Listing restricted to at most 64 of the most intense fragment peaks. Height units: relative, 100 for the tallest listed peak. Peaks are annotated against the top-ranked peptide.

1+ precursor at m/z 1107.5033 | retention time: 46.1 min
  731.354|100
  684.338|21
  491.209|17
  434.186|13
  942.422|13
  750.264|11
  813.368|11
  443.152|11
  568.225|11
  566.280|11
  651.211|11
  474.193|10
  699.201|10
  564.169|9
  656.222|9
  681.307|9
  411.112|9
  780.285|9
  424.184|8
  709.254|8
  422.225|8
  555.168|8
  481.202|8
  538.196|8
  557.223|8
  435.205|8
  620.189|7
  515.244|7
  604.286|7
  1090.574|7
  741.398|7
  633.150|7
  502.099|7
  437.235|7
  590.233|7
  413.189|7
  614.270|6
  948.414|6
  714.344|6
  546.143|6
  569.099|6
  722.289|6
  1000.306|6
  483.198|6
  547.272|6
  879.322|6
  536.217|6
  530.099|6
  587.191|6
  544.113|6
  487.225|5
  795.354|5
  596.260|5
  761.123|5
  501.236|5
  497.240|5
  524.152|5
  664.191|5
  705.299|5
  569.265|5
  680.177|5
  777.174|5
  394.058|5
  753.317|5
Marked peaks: 424.18 (y3), 437.24 (internal PPIE), 474.19 (b4), 566.28 (internal PPIEE), 684.34 (b6), 731.35 (y6), 795.35 (b7-H2O), 813.37 (b7), 942.42 (b8)
First choice: NFDPPIEEF (prob. 0.90)
Chemical formula: C52H70N10O17
Error: +3.6 ppm
Bond coverage: 5 of 8
From protein: Prenylcysteine oxidase 1 (PCYOX1, Q9UHG3)
Residues whose order the peaks leave open: N1-D3, P5-I6

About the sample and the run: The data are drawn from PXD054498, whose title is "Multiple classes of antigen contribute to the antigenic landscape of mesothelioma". organism=Homo sapiens. Experimental condition: material: pleural effusion cells; clinical group: epithelioid malignant pleural mesothelioma; extract: HLA class I peptides (W6/32 immunoprecipitation). Measurement was carried out with no protease digestion. For these measurements the instrument was Bruker Daltonics timsTOF series.